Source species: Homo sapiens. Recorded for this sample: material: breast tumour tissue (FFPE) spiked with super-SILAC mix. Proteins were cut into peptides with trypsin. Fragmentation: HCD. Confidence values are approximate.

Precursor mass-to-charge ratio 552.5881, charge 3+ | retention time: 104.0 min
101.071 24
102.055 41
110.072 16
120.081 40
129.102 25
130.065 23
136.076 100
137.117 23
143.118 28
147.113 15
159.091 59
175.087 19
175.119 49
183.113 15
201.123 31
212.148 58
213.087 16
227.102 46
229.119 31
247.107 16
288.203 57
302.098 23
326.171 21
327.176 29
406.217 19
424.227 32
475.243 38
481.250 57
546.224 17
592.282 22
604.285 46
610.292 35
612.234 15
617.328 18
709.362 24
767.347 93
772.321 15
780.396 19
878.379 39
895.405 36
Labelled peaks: 175.12 y1+, 475.24 y3+, 604.29 y4+, 767.35 y5+, 895.41 y6+, 878.38 y6-NH3+, 101.07 Imm-Q, 102.06 Imm-E, 136.08 Imm-Y, 159.09 Imm-W
Best candidate: WTDGSTLQYENWR
Reliability: 0.90
Elemental formula: C74H102N20O24
Calculated mass: 1654.7376 Da
From protein: Versican core protein (VCAN, P13611)
Residues: 3239-3251
Order not shown by the fragments: W1-L7, N11-W12